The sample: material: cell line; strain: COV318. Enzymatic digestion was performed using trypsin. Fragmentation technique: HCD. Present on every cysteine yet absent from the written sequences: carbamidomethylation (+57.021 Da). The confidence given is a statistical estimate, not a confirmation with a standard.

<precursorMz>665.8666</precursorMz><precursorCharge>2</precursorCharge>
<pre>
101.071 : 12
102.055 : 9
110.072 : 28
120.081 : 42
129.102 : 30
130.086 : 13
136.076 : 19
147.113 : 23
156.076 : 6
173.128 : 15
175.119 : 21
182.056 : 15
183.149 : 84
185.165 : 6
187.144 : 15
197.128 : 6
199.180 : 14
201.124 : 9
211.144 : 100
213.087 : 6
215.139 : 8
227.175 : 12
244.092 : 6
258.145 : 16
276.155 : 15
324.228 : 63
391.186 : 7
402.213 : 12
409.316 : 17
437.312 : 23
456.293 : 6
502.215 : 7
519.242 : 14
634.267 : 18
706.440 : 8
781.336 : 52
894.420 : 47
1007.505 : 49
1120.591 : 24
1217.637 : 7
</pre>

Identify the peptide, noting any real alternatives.
1. IPLLIFDQDEK (0.99)

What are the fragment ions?
101.071 → Q immonium
102.055 → E immonium
120.081 → F immonium
129.102 → y1-H2O
130.086 → y1-NH3
147.113 → y1
183.149 → a2
199.180 → internal-LL-CO
211.144 → b2
227.175 → internal-LL
244.092 → internal-DQ
258.145 → y2-H2O
276.155 → y2
324.228 → b3
391.186 → y3
409.316 → a4
437.312 → b4
502.215 → y4-NH3
519.242 → y4
634.267 → y5
781.336 → y6
894.420 → y7
1007.505 → y8
1120.591 → y9
1217.637 → y10

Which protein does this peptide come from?
Epithelial sodium channel subunit gamma (SCNN1G, P51170), residues 158 to 168.

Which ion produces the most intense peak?
The peak at m/z 211.144 comes from b2, that is, the first 2 residues (IP), charge 1+.